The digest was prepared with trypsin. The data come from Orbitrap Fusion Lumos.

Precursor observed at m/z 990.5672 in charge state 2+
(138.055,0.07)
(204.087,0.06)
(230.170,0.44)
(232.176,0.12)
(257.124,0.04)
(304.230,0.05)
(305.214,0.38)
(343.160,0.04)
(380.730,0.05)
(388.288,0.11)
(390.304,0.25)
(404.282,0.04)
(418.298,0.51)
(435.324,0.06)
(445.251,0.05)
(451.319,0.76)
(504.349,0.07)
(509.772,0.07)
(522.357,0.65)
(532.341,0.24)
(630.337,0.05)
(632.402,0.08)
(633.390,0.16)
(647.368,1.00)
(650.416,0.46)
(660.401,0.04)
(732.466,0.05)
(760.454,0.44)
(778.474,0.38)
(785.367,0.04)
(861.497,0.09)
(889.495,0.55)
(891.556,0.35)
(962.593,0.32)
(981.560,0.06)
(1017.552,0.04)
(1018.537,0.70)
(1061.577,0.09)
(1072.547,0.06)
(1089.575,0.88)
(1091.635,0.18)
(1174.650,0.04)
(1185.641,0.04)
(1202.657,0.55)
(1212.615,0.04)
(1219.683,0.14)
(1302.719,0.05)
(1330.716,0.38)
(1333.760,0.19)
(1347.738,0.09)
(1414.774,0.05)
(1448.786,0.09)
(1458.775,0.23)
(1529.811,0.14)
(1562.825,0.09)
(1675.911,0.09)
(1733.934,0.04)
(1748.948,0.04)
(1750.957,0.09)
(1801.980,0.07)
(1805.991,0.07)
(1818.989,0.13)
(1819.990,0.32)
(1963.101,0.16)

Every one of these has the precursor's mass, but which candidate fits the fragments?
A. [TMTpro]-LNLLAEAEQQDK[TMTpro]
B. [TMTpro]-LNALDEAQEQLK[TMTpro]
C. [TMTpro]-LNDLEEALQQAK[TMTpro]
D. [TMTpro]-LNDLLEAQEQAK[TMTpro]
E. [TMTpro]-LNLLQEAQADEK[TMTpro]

It is C, [TMTpro]-LNDLEEALQQAK[TMTpro]. For the b and y ions, the match counts are 7 for A, 6 for B, 21 for C, 13 for D and 6 for E.

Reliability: 99%
Fragment matches: 647.368 -> b3, 1089.575 -> b7, 451.319 -> y1, 1018.537 -> b6, 522.357 -> y2, 1202.657 -> b8, 889.495 -> b5, 418.298 -> b1, 650.416 -> y3, 760.454 -> b4, 778.474 -> y4, 305.214 -> whole tag, 1330.716 -> b9, 891.556 -> y5, 962.593 -> y6, 390.304 -> a1, 532.341 -> b2, 1458.775 -> b10, 1333.760 -> y9, 1091.635 -> y7, 633.390 -> y3-NH3, 1529.811 -> b11, 1562.825 -> y11, 1061.577 -> a7, 861.497 -> a5, 1448.786 -> y10, 632.402 -> y3-H2O, 504.349 -> a2, 1072.547 -> b7-NH3, 981.560 -> parent-H2O++, 630.337 -> b3-NH3, 1302.719 -> a9, 343.160 -> internal NDL, 1185.641 -> b8-NH3, 257.124 -> internal QQ